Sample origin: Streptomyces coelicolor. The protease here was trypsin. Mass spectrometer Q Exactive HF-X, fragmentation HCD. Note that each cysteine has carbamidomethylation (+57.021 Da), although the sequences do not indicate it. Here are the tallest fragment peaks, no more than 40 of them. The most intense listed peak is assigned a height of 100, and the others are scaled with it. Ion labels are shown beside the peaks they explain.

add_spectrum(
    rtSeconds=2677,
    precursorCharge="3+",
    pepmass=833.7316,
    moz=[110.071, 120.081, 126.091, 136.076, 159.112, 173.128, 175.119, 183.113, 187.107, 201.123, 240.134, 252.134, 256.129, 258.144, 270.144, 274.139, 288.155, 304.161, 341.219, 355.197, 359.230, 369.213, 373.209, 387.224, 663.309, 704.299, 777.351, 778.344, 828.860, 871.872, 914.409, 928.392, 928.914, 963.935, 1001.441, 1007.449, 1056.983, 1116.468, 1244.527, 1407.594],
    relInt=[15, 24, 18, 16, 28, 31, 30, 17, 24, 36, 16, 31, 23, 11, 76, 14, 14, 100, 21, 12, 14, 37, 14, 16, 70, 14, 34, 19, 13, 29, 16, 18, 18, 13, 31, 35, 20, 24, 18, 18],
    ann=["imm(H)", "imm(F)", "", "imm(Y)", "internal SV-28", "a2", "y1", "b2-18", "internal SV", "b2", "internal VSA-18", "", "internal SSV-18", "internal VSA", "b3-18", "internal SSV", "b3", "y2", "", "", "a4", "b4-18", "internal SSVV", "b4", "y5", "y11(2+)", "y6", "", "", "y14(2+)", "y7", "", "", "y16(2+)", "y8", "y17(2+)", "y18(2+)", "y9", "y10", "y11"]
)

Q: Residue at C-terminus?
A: Arginine, written R.

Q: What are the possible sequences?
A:
#1 LSSVVSALSTFYQDSHNPFDER, 0.99

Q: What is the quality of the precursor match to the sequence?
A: The m/z calculates to 833.7311, so the error is +0.6 ppm.